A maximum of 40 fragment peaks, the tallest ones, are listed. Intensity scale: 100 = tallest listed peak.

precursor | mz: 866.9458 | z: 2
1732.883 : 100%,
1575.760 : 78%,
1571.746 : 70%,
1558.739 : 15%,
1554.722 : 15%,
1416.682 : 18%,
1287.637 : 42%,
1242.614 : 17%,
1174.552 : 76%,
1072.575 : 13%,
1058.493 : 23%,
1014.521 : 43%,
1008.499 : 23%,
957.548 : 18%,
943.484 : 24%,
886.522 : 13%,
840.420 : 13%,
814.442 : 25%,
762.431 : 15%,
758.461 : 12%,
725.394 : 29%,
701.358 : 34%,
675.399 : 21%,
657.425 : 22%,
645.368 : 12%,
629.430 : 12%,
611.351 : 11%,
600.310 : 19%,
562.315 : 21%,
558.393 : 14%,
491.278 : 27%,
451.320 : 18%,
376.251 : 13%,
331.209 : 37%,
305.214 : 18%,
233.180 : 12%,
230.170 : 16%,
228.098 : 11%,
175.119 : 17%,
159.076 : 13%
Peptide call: [+304.2071]-ADALSMDNC[+57.0215]K[+304.2071]
Match confidence: firm
PTMs: a TMTpro tag on the N-terminus, carbamidomethylation on C9 and a TMTpro tag on K10 | Calculated mass: 1731.8781 Da | Precursor mass error: -0.6 ppm | Intensity explained: 34% | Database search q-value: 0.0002 | Protein: DnaJ homolog subfamily B member 14 (Dnajb14, A6HW09) | Location: 356-365 | Organism: Rattus norvegicus | Residues the ladder does not order: none
Peak identities: whole tag = 305.21, b1 = 376.25, y1 = 451.32, b2 = 491.28, b3 = 562.32, y2 = 611.35, b4 = 675.40, y3 = 725.39, b5 = 762.43, y4 = 840.42, b7 = 1008.50, y6 = 1058.49, y8 = 1242.61, parent = 1732.88

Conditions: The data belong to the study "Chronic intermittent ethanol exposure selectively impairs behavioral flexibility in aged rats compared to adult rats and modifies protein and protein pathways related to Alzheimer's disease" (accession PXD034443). The sample was prepared from Rattus norvegicus. Recorded for this sample: material: hippocampus; time: aged (70 weeks old at start); tmt mix: ethanol gavage and water gavage rats; fraction: 23. The proteins had been digested by trypsin. Analysis was carried out on Q Exactive HF.